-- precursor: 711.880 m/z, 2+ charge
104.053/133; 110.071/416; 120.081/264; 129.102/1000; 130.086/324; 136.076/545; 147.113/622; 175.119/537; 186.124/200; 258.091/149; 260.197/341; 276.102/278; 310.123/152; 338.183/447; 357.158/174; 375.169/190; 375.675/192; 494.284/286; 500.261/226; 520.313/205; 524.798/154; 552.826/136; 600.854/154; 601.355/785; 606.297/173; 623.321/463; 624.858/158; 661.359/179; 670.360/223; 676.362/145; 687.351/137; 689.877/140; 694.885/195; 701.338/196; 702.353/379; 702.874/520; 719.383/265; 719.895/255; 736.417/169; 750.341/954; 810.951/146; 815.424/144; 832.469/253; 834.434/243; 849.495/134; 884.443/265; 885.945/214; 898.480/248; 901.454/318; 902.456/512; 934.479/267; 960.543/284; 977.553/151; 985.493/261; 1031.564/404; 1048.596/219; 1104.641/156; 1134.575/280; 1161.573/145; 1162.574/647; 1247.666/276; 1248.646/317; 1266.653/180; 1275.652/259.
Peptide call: ACTVAQLIEYRR
Certainty: 0.99
Also possible: none found
PTMs: none | Elemental formula: C61H103N19O18S | Theoretical neutral mass: 1421.7449 Da | Matched intensity: 31%
Fragment assignments:
175.119 → y1
494.284 → y3
623.321 → y4
736.417 → y5
849.495 → y6
977.553 → y7
1048.596 → y8
524.798 → y8^2
624.858 → y10^2
676.362 → y11^2
276.102 → b3
375.169 → b4
687.351 → b7
1248.646 → b11
606.297 → y4-NH3
719.383 → y5-NH3
832.469 → y6-NH3
1031.564 → y8-NH3
258.091 → b3-H2O
357.158 → b4-H2O
702.874 → precursor-H2O^2
136.076 → imm. Y
Probable second peptide in the scan: NPARFDISPYLK, 2+, precursor 710.89. Ions: y1 147.113, y2 260.197, y4 520.313, b6 701.338, b8 901.454, b10 1161.573

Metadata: Derived from Akkermansia muciniphila ATCC BAA-835. Conditions of this sample: strain: MucT (ATCC BAA-835); material: cells; medium: basal medium; treatment: vehicle control; time: 21 h. Cleaved with trypsin. Instrument and fragmentation method: Orbitrap Exploris 480, HCD.